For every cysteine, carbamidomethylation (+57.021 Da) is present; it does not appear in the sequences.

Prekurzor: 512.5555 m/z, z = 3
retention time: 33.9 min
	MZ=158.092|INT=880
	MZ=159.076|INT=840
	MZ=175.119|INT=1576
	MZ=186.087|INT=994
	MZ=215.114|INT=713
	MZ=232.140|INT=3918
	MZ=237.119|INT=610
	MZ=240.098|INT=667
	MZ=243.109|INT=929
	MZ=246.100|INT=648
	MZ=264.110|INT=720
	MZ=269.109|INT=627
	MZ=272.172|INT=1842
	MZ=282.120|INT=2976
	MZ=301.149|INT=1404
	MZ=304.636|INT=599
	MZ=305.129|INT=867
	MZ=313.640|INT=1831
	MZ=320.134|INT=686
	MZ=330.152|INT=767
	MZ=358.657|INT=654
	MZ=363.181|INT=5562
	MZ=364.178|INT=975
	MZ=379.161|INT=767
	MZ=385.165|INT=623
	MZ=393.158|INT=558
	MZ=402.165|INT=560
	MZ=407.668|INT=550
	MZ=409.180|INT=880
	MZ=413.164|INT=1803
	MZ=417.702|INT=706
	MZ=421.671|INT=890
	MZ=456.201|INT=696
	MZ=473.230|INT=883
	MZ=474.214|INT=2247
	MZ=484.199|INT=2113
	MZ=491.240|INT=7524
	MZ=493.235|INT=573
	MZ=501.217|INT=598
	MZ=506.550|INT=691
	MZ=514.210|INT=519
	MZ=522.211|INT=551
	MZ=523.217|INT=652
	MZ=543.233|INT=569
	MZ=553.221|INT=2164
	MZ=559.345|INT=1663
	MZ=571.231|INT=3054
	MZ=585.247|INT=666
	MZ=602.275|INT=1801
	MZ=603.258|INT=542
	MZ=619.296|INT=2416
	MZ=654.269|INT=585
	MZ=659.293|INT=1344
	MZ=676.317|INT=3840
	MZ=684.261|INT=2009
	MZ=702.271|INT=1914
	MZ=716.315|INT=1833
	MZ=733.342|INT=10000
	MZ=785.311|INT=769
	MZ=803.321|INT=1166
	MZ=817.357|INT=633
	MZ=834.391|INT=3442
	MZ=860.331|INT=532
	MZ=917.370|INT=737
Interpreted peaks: 491.24 y4, 619.30 y5 +Q, 676.32 y6 +G, 243.11 b2 +QN, 860.33 b7, 917.37 b8 +G, 473.23 y4-H2O, 474.21 y4-NH3, 237.12 y4-H2O^2, 602.28 y5-NH3, 301.15 y5-H2O^2, 659.29 y6-NH3, 330.15 y6-NH3^2, 215.11 a2, 506.55 p-H2O^3
Best hit: QNLEEDMGQSEQK (40%)

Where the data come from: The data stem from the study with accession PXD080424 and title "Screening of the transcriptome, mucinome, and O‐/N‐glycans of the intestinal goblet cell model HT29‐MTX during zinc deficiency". Source species: Homo sapiens. Protease: trypsin. Tandem mass spectra were obtained on Orbitrap Eclipse by means of HCD fragmentation.